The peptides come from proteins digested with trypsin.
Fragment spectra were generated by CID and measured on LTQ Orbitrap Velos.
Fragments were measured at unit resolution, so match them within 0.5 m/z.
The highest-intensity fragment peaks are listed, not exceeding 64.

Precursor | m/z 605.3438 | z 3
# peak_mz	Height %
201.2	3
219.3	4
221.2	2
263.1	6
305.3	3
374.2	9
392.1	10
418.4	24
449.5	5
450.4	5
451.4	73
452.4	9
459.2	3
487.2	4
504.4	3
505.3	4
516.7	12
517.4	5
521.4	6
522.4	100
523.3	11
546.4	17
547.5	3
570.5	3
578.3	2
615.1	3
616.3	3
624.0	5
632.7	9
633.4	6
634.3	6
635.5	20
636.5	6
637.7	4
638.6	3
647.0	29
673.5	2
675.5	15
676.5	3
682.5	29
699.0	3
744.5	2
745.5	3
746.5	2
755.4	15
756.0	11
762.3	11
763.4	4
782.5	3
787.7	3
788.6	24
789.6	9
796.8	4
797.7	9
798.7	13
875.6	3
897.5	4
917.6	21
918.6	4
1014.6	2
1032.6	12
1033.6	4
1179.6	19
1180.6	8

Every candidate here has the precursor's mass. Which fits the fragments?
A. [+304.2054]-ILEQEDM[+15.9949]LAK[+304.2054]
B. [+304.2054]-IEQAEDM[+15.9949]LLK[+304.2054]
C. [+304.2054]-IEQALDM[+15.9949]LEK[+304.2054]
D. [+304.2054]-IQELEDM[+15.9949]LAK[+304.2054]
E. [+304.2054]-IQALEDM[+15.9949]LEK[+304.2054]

D

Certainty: very strong
Peaks accounted for: y1 +K[+304.2054] 451.4, y2 +A 522.4, y3 +L 635.5, y4 +M[+15.9949] 782.5, y4 2+ 392.1, y5 +D 897.5, y5 2+ 449.5, y7 2+ +LE 570.5, y9 2+ +QE 699.0, b1 +[+304.2054]-I 418.4, b2 +Q 546.4, b3 +E 675.5, b4 +L 788.6, b5 +E 917.6, b6 +D 1032.6, b6 2+ 516.7, b7 +M[+15.9949] 1179.6, b8 2+ +L 647.0, b9 2+ +A 682.5, y2-H2O 504.4, b6-H2O 1014.6, b9-H2O 2+ 673.5, y1 iso1 452.4, y2 iso1 523.3, b2 iso1 547.5, y3 iso1 636.5, b3 iso1 676.5, b4 iso1 789.6, b5 iso1 918.6, b6 iso1 1033.6, b7 iso1 1180.6